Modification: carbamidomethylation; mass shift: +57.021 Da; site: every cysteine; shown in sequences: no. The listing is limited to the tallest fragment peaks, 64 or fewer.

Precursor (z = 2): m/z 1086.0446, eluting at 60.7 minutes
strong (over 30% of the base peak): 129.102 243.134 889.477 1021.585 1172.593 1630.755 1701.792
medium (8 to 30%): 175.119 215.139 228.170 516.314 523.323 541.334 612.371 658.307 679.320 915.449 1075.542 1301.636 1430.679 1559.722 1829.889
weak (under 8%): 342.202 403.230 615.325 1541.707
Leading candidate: ELVKAAEEEPGEPFEIVER (99%)
Formula: C96H151N23O34
Theoretical neutral mass: 2170.0794 Da
Bond coverage: 13 of 18
Explained peaks: 1172.593 -> y10, 1701.792 -> y15, 1630.755 -> y14, 243.134 -> b2, 889.477 -> y7, 1559.722 -> y13, 1430.679 -> y12, 215.139 -> a2, 1301.636 -> y11, 541.334 -> b5, 228.170 -> int(VK), 523.323 -> b5-H2O, 175.119 -> y1, 1829.889 -> y16, 915.449 -> y16++, 516.314 -> y4, 612.371 -> b6, 1075.542 -> y9, 403.230 -> y3, 1541.707 -> y13-H2O, 342.202 -> b3

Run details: Species of origin: Homo sapiens. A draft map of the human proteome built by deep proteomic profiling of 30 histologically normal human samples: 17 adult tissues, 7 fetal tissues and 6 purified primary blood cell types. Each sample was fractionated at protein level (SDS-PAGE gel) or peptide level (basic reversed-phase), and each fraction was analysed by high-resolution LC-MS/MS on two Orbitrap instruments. Sample details: clinical group: histologically normal; time: adult; material: frontal cortex; extract: basic reversed-phase peptide fractionation; method: basic reversed-phase fractionation, LTQ Orbitrap Elite; fraction: 08. Proteins were digested with trypsin. Tandem mass spectra were obtained by HCD.